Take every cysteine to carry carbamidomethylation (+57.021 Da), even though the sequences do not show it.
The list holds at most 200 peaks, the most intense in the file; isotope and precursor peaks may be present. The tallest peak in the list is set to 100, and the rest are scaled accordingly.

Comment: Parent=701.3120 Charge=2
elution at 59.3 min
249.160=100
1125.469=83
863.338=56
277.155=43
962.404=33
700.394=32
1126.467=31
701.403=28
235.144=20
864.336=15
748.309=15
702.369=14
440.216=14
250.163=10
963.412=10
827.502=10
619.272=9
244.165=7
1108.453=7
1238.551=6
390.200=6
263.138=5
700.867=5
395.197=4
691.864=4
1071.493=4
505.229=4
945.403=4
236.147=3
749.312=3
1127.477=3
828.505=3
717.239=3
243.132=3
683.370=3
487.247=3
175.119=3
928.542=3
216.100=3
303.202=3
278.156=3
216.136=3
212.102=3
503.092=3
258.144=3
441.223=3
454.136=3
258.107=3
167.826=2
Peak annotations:
249.160 → a2
1125.469 → y9
863.338 → y7
277.155 → b2
962.404 → y8
1126.467 → y9 iso1
235.144 → int. YV-CO
864.336 → y7 iso1
748.309 → y6
440.216 → b3
250.163 → a2 iso1
963.412 → y8 iso1
619.272 → y5
1108.453 → b9-H2O
1238.551 → y10
390.200 → y3
263.138 → int. YV
505.229 → y4
236.147 → int. YV-CO iso1
749.312 → y6 iso1
1127.477 → y9 iso2
278.156 → b2 iso1
258.144 → y2-H2O
441.223 → b3 iso1
Ranked matches:
- YIYVDENDNEK [0.99]
Modifications: none
Precursor mass error: -0.1 ppm
Matched intensity: 76%
Cleavages seen: 8 of 10
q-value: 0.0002
From protein: Propionate--CoA ligase (acs, O67872)
Residues: 99-109
Taxon: Aquifex aeolicus
Specificity: one end was not made by the enzyme

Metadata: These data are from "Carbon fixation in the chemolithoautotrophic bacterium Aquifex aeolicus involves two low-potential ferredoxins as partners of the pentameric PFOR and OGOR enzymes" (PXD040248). The sample is from Aquifex aeolicus. Conditions of this sample: strain: VF5; material: cells; medium: SME mineral medium with thiosulfate under H2/CO2; time: late exponential phase; extract: total protein extract (5% SDS), S-Trap digestion. Proteins were proteolysed with trypsin. MS/MS on Q Exactive, fragmentation by HCD.